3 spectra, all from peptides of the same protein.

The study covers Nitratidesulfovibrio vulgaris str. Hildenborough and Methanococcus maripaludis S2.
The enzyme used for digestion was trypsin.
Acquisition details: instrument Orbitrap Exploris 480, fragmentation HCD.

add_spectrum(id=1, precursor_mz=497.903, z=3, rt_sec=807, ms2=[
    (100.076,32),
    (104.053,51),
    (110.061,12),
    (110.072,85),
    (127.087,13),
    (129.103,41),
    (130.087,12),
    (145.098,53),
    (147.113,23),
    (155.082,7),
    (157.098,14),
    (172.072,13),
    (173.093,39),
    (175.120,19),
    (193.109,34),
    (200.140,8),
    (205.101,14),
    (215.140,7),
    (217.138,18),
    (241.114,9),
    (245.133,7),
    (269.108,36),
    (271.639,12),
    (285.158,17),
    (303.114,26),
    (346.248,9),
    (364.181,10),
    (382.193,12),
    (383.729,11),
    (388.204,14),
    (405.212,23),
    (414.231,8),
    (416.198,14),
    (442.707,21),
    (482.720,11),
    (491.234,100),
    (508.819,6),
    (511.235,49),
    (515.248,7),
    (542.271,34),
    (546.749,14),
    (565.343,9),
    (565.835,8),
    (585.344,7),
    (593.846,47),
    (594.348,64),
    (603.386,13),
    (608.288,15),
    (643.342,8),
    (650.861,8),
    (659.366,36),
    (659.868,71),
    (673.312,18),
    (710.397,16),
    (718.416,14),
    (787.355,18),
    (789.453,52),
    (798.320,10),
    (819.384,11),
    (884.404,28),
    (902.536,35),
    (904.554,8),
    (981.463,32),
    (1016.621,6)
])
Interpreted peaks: y1 = 175.12, y3 = 405.21, y4 = 542.27, y4 2+ = 271.64, y5 = 673.31, y6 = 787.36, y7 = 884.40, y7 2+ = 442.71, y8 = 981.46, y8 2+ = 491.23, b2 = 269.11, b3 = 382.19, b4 = 511.24, b5 = 608.29, b7 = 819.38, y8-NH3 2+ = 482.72, y9-H2O 2+ = 546.75, b3-H2O = 364.18, a2 = 241.11, internal MI-CO = 217.14, internal MI = 245.13, M immonium = 104.05, H immonium = 110.07
Candidates, best first:
1. HMIEPPNMHTER (near certain)
Likely also present: ATMGNLIADKEAKK, 3+, precursor 497.27. Ions: y1 = 147.11, b2 = 173.09, y3 = 346.25, y5 = 603.39, y6 = 718.42, y7 = 789.45, y8 = 902.54

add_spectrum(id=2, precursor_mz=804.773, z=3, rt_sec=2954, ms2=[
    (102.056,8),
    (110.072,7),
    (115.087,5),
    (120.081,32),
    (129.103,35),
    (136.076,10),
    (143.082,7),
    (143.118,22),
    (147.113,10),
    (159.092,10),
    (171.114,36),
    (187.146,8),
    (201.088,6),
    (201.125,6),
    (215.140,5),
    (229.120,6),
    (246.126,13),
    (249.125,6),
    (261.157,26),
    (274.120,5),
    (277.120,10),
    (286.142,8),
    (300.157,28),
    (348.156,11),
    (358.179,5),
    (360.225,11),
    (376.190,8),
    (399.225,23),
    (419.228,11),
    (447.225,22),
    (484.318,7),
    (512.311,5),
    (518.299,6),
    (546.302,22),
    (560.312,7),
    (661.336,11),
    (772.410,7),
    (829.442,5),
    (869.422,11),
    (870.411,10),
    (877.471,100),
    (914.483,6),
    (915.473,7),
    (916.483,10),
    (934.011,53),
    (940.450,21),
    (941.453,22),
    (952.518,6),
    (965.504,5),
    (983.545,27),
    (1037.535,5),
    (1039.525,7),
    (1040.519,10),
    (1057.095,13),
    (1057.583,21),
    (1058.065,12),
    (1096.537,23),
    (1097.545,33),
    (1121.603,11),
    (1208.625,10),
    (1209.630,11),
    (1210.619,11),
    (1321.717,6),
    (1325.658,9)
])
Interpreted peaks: y1 = 147.11, y3 = 261.16, y4 = 360.23, y6 = 661.34, y14 2+ = 772.41, y16 2+ = 877.47, y18 2+ = 983.55, y20 2+ = 1121.60, b2 = 171.11, b3 = 300.16, b4 = 447.23, b5 = 546.30, b17 2+ = 934.01, y1-H2O = 129.10, a2 = 143.12, a4 = 419.23, a5 = 518.30, internal AE = 201.09, internal EV-CO = 201.13, internal EV = 229.12, internal EF-CO = 249.13, internal EF = 277.12, internal AEF = 348.16, internal EFV-H2O = 358.18, internal EFV = 376.19, E immonium = 102.06, F immonium = 120.08, W immonium = 159.09
Candidates, best first:
1. VAEFVLPLAEVNRDVVDWVGGK (near certain)
Likely also present: LGLDLGVASFEDMLK, 2+, precursor 804.43. Ions: b4 = 399.23, b5 = 512.31, y8 = 940.45, y9 = 1039.53, y10 = 1096.54, y11 = 1209.63

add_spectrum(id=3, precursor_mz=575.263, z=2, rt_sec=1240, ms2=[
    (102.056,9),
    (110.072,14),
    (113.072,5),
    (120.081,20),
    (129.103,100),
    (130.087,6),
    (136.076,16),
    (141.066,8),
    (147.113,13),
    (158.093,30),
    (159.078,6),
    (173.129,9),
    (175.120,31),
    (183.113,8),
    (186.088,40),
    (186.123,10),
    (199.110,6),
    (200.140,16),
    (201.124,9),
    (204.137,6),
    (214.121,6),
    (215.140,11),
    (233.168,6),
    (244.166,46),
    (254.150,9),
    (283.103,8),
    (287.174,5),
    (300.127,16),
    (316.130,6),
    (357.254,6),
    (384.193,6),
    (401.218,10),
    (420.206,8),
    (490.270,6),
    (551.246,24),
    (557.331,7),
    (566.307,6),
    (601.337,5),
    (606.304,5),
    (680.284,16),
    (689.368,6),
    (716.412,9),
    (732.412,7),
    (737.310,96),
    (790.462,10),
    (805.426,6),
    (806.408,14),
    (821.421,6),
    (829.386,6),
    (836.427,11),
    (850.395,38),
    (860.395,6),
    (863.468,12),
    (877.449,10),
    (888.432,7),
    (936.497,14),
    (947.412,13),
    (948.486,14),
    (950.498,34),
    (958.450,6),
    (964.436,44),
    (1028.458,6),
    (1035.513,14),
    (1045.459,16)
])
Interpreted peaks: y1 = 175.12, y3 = 420.21, y4 = 551.25, y5 = 680.28, y6 = 737.31, y7 = 850.40, y8 = 964.44, b2 = 186.09, y8-NH3 = 947.41, b3-NH3 = 283.10, a2 = 158.09, E immonium = 102.06
Candidates, best first:
1. NANLGEMMNR (near certain)

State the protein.
Phosphoenolpyruvate synthase (DVU_0152, Q72FR1, Nitratidesulfovibrio vulgaris).

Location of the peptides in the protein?
VAEFVLPLAEVNRDVVDWVGGK (117-138), NANLGEMMNR (139-148), HMIEPPNMHTER (711-722).

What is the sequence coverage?
5% of the protein: 44 of 853 residues.